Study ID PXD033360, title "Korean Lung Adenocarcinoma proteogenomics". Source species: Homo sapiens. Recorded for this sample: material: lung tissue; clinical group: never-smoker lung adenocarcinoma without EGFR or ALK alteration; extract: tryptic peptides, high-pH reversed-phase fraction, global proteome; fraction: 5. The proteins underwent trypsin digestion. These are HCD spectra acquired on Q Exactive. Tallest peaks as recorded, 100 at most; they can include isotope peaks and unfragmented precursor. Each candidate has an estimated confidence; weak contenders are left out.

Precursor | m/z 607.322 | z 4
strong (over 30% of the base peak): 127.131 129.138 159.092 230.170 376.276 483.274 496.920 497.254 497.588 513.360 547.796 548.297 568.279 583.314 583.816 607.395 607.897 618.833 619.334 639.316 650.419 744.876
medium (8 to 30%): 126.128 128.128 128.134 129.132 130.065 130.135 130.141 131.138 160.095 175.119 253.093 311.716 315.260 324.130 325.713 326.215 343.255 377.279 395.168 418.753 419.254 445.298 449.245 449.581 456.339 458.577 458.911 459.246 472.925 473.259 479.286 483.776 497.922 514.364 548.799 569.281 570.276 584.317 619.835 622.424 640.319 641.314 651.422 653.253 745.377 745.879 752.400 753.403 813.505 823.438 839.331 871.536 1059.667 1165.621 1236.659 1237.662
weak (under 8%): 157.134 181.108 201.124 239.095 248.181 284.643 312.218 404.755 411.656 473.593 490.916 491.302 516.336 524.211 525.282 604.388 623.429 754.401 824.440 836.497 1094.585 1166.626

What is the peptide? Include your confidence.
1. [+229.1629]-LLGHWEEAAHDLAFAC[+57.0215]K[+229.1629] - secure, 99%

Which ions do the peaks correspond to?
[(376.276, "y1"), (343.255, "b1"), (456.339, "b2"), (513.360, "b3"), (650.419, "b4"), (325.713, "b4^2"), (836.497, "b5"), (418.753, "b5^2"), (483.274, "b6^2"), (1094.585, "b7"), (547.796, "b7^2"), (1165.621, "b8"), (583.314, "b8^2"), (1236.659, "b9"), (618.833, "b9^2"), (458.577, "b10^3"), (744.876, "b11^2"), (496.920, "b11^3"), (315.260, "a1"), (622.424, "a4"), (253.093, "int HD"), (324.130, "int AHD"), (395.168, "int AAHD"), (159.092, "immonium W"), (230.170, "whole tag"), (126.128, "tag reporter"), (127.131, "tag reporter"), (128.128, "tag reporter"), (128.134, "tag reporter"), (129.132, "tag reporter"), (129.138, "tag reporter"), (130.135, "tag reporter"), (130.141, "tag reporter"), (131.138, "tag reporter"), (160.095, "immonium W iso1"), (326.215, "b4^2 iso1"), (377.279, "y1 iso1"), (419.254, "b5^2 iso1"), (458.911, "b10^3 iso1"), (459.246, "b10^3 iso2"), (483.776, "b6^2 iso1"), (497.254, "b11^3 iso1"), (497.588, "b11^3 iso2"), (497.922, "b11^3 iso3"), (514.364, "b3 iso1"), (548.297, "b7^2 iso1"), (548.799, "b7^2 iso2"), (583.816, "b8^2 iso1"), (584.317, "b8^2 iso2"), (619.334, "b9^2 iso1"), (619.835, "b9^2 iso2"), (623.429, "a4 iso1"), (651.422, "b4 iso1"), (745.377, "b11^2 iso1"), (745.879, "b11^2 iso2"), (1166.626, "b8 iso1"), (1237.662, "b9 iso1")]

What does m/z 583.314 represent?
The peak at m/z 583.314 belongs to b8^2, i.e. the first 8 residues (LLGHWEEA), charge 2+.

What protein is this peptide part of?
Putative protein FAM10A5 (ST13P5, Q8NFI4), residues 194 to 210.